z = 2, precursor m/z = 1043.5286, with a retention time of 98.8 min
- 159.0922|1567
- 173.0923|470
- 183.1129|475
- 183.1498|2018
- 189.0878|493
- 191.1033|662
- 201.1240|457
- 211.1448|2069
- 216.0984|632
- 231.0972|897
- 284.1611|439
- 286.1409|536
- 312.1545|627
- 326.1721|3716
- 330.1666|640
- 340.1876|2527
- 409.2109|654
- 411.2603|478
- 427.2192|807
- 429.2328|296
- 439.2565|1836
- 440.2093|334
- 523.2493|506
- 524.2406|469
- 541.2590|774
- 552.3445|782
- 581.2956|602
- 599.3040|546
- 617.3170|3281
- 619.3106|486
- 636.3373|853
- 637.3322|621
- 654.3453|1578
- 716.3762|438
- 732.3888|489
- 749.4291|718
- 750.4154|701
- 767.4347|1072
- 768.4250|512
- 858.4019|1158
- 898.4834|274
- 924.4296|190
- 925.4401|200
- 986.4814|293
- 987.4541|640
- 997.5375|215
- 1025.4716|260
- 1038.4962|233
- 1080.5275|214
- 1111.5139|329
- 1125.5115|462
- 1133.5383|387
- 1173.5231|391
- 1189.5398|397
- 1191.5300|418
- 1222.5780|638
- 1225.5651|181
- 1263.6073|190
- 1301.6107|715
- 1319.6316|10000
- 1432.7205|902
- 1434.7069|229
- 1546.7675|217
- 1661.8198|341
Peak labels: 924.4296 -> y7, 1038.4962 -> y8 +N, 1125.5115 -> y9 +S, 1222.5780 -> y10 +P, 1319.6316 -> y11 +P, 1432.7205 -> y12 +L, 216.0984 -> b2 +TN, 541.2590 -> b5 +PLD, 654.3453 -> b6 +L, 767.4347 -> b7 +L, 1301.6107 -> y11-H2O, 409.2109 -> b4-NH3, 523.2493 -> b5-H2O, 524.2406 -> b5-NH3, 636.3373 -> b6-H2O, 749.4291 -> b7-H2O, 750.4154 -> b7-NH3, 183.1129 -> internal-SL-H2O, 183.1498 -> internal-PL-CO, 201.1240 -> internal-SL, 211.1448 -> internal-PL, 326.1721 -> internal-PLD, 439.2565 -> internal-PLDL, 552.3445 -> internal-PLDLL, 159.0922 -> imm. W, 925.4401 -> y7 M+1
Best hit: TNPLDLLPPSNFSLDEWK
Reliability: 90%
Mods: none | Mass error: +0.4 ppm | Intensity explained: 61% | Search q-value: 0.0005 | Protein's organism: Plasmodium falciparum | Neutral mass: 2085.043 Da | Residues the ladder does not order: T1-N2, P3-D5, F12-K18

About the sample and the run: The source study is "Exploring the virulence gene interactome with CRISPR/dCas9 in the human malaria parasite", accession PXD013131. Organism of origin: Plasmodium falciparum 3D7. The sample: strain: 3D7. Protease for the digest: trypsin. Fragmentation was carried out by HCD, with Q Exactive HF-X as the instrument.